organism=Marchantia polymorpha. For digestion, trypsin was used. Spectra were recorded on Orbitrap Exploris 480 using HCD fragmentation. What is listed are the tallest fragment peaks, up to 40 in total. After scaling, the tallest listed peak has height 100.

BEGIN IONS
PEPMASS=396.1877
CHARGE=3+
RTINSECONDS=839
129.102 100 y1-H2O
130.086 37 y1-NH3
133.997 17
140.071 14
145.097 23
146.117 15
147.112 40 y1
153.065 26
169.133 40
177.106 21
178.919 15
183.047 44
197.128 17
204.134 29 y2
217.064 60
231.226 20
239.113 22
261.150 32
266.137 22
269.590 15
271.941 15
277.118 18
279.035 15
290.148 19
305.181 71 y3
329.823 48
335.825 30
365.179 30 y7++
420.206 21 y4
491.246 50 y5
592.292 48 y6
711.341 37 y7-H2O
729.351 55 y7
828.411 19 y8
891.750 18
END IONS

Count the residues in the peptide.
It contains 11 residues.

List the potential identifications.
M[+15.9949]NPVHTADTGK
Estimated probability: 0.99

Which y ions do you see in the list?
y1, y2, y3, y4, y5, y6, y7 and y8.

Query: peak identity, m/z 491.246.
m/z 491.246 is labelled y5, which refers to the last 5 residues (ADTGK), charge 1+.

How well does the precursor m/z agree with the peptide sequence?
Since the calculated m/z is 396.1889, the error works out to -3.0 ppm.

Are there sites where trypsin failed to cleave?
No missed sites.